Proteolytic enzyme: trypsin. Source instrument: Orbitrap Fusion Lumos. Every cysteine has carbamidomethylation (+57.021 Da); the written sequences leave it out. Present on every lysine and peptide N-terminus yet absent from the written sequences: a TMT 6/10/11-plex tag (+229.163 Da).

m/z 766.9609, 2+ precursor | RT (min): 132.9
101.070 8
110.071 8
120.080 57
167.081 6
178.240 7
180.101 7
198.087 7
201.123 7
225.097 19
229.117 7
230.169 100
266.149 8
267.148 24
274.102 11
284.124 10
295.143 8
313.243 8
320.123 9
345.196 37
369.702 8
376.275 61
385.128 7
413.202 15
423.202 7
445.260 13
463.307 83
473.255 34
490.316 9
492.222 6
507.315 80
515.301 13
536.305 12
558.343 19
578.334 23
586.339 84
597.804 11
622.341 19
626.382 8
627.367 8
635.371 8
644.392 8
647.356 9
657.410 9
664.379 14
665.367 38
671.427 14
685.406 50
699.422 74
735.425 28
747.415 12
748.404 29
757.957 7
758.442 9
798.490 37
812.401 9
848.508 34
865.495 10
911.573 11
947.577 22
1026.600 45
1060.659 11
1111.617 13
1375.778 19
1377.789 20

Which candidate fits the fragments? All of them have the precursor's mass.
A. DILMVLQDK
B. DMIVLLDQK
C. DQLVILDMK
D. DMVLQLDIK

The peptide is DQLVILDMK (C). b and y ions matched in the spectrum: 2 for A, 2 for B, 14 for C and 2 for D.

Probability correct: 99%
Interpreted peaks:
230.169 → cleaved tag
586.339 → b3
507.315 → y2
376.275 → y1
685.406 → b4
1026.600 → b7
345.196 → b1
798.490 → b5
473.255 → b2
848.508 → y5
735.425 → y4
947.577 → y6
558.343 → a3
622.341 → y3
445.260 → a2
911.573 → b6
1060.659 → y7
758.442 → precursor-NH3++
657.410 → a4
101.070 → imm(Q)
229.117 → internal-LD
201.123 → internal-LD-CO
757.957 → precursor-H2O++